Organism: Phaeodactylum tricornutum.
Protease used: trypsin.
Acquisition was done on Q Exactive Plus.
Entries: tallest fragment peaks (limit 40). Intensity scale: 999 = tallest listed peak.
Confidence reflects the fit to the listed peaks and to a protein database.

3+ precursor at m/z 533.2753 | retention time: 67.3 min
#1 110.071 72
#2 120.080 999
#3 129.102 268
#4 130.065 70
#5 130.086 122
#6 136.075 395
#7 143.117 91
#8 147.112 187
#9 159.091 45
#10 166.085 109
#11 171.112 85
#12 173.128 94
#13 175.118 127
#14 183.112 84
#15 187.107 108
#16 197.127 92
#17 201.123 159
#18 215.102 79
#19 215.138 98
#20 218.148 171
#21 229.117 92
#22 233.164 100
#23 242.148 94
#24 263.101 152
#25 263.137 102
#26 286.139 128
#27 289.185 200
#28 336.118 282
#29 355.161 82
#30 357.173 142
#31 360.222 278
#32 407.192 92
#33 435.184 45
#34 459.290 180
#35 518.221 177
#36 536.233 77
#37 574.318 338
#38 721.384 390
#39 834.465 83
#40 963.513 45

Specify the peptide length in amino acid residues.
The peptide has 15 residues.

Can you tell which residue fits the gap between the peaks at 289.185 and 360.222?
The separation is 71.037, consistent with alanine (A) at residue mass 71.037.

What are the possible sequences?
YGDVTVELFDVAAAK
Probability: 0.99
Also possible: none

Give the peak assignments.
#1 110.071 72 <?>
#2 120.080 999 <imm F>
#3 129.102 268 <y1-H2O>
#4 130.065 70 <?>
#5 130.086 122 <y1-NH3>
#6 136.075 395 <imm Y>
#7 143.117 91 <VA-CO internal>
#8 147.112 187 <y1>
#9 159.091 45 <?>
#10 166.085 109 <?>
#11 171.112 85 <VA internal>
#12 173.128 94 <?>
#13 175.118 127 <?>
#14 183.112 84 <?>
#15 187.107 108 <DV-CO internal>
#16 197.127 92 <?>
#17 201.123 159 <y2-NH3>
#18 215.102 79 <DV internal>
#19 215.138 98 <?>
#20 218.148 171 <y2>
#21 229.117 92 <VE internal>
#22 233.164 100 <?>
#23 242.148 94 <VAA internal>
#24 263.101 152 <FD internal>
#25 263.137 102 <?>
#26 286.139 128 <DVA internal>
#27 289.185 200 <y3>
#28 336.118 282 <b3>
#29 355.161 82 <?>
#30 357.173 142 <DVAA internal>
#31 360.222 278 <y4>
#32 407.192 92 <a4>
#33 435.184 45 <b4>
#34 459.290 180 <y5>
#35 518.221 177 <b5-H2O>
#36 536.233 77 <b5>
#37 574.318 338 <y6>
#38 721.384 390 <y7>
#39 834.465 83 <y8>
#40 963.513 45 <y9>

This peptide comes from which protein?
Semialdehyde dehydrogenase NAD-binding domain-containing protein (PTTT1_LOCUS46157, A0A8J9TLB1), residues 49 to 63.

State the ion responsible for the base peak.
m/z 120.080 is assigned as imm F, that is, the immonium ion of phenylalanine.

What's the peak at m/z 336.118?
m/z 336.118: b3, the first 3 residues (YGD), charge 1+.

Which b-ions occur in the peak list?
b3, b4 and b5.